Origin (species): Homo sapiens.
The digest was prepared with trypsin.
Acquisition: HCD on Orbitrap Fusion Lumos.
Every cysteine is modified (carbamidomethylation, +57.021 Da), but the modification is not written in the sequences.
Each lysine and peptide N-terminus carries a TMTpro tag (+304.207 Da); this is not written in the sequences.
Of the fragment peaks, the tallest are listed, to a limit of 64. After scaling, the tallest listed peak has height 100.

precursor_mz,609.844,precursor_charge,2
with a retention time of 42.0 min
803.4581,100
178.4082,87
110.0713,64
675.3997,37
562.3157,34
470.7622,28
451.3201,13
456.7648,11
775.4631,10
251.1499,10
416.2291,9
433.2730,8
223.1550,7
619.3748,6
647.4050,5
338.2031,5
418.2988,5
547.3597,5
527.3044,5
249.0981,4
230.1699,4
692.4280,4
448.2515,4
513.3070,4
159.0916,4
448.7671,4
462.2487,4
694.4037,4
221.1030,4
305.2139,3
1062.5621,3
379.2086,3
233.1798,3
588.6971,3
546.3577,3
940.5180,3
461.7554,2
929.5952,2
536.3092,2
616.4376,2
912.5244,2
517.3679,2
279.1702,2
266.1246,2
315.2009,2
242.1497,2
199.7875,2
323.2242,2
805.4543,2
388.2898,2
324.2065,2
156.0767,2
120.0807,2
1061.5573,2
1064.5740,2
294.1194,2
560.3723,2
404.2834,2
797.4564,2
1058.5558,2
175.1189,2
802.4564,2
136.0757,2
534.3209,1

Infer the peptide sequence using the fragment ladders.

Precursor at m/z 609.844 and 2+, hence neutral mass 1217.673 Da.

b series read N-terminus first; origin at a proton (1.007):
b1 433.2730: +432.2657 = Q with the terminal +304.21
b2 562.3157: +129.0427 = E
b3 675.3997: +113.0840 = L/I
b4 803.4581: +128.0584 = Q
b5 940.5180: +137.0599 = H
From the last b ion up to MH+ less water: 260.15 = a gap (could be F + L/I, in either order)

These singly charged ions give only part of the sequence: QELQH<gap 260.15>. L stands for leucine or isoleucine, which have the same mass.

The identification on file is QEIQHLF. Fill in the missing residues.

Gap 260.15 -> LF (260.152)
Peptide mass: 1217.673 Da (calculated).

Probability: 0.95
Peak identities: 279.1702 = y_2 | 416.2291 = y_3 | 433.2730 = b_1 | 562.3157 = b_2 | 675.3997 = b_3 | 803.4581 = b_4 | 940.5180 = b_5 | 470.7622 = b_5(2+) | 527.3044 = b_6(2+) | 461.7554 = b_5-H2O(2+) | 462.2487 = b_5-NH3(2+) | 534.3209 = a_2 | 647.4050 = a_3 | 775.4631 = a_4 | 912.5244 = a_5 | 223.1550 = int. HL-CO | 242.1497 = int. IQ | 251.1499 = int. HL | 266.1246 = int. QH | 379.2086 = int. IQH | 110.0713 = immonium H | 120.0807 = immonium F | 305.2139 = tag ion